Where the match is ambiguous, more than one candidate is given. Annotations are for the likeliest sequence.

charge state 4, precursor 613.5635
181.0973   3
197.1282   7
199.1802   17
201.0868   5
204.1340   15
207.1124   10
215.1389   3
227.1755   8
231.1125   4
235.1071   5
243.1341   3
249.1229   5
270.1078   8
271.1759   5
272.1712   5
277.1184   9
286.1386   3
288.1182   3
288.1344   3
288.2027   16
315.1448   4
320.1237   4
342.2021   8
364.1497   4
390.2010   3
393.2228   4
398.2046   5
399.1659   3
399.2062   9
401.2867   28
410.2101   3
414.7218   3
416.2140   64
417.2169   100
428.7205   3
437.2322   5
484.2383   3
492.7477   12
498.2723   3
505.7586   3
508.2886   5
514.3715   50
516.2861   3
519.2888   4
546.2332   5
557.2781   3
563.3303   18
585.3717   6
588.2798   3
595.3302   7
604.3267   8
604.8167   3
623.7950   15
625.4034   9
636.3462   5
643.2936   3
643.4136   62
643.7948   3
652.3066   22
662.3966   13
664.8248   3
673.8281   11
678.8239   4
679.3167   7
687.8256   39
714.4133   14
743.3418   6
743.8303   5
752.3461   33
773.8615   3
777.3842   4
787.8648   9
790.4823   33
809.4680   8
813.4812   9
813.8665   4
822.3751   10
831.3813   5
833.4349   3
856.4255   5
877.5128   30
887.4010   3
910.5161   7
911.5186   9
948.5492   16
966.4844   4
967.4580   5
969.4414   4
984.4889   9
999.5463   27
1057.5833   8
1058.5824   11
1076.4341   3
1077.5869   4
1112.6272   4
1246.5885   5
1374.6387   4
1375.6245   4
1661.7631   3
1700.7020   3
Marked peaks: y2 +LR (288.2027) | y3 +I (401.2867) | y4 +L (514.3715) | y5 +E (643.4136) | y6 +F (790.4823) | y7 +S (877.5128) | y8 +A (948.5492) | y9 +E (1077.5869) | b4 (508.2886) | b5 +Q (636.3462) | b7 +GY (856.4255) | b7++ (428.7205) | b8 +Q (984.4889) | b8++ (492.7477) | b10 +FD (1246.5885) | b10++ (623.7950) | b11++ +G (652.3066) | b12 +A (1374.6387) | b12++ (687.8256) | b13++ +E (752.3461) | b14++ +A (787.8648) | b15 +S (1661.7631) | b15++ (831.3813) | b17++ +FE (969.4414) | y2-NH3 (271.1759) | y5-H2O (625.4034) | b8-H2O (966.4844) | b8-NH3 (967.4580) | b8-NH3++ (484.2383) | b9-H2O++ (557.2781) | b11-NH3++ (643.7948) | b12-H2O++ (678.8239) | b12-NH3++ (679.3167) | b13-H2O++ (743.3418) | b13-NH3++ (743.8303) | b15-H2O++ (822.3751) | internal-AE (201.0868) | internal-SF-CO (207.1124) | internal-LE-CO (215.1389) | internal-SF (235.1071) | internal-LE (243.1341) | internal-FE-CO (249.1229) | internal-EAS-H2O (270.1078) | internal-FE (277.1184) | internal-EAS (288.1182) | internal-FDG (320.1237) | internal-SFE (364.1497) | internal-FEL (390.2010)
Candidate: KLEHQGYQFDGAEASFELILR
Certainty: high
PTMs: none; Calculated monoisotopic mass: 2450.2230 Da; Precursor mass error: +0.8 ppm; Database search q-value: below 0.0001; Protein: Citramalate synthase (leuA-1, Q8KES0); Protein positions: 364-384; Protein's organism: Chlorobaculum tepidum; Precursor neutral mass: 2450.225 Da; Residues the ladder does not order: K1-H4, G6-Y7, F9-D10, L20-R21
Apparently also in the isolation window: LLDAVESLLPR [z=2] - b2 (227.1755) | y2 (272.1712) | b3 (342.2021) | y5 (585.3717) | y6 (714.4133) | y7 (813.4812) | y9 (999.5463) | y10 (1112.6272)

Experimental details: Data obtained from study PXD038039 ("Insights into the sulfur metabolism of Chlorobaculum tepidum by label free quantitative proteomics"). This sample is of Chlorobaculum tepidum TLS origin. Sample conditions: material: whole cell lysate; time: 20 hours post incubation. Digestion protease: trypsin. These are HCD spectra.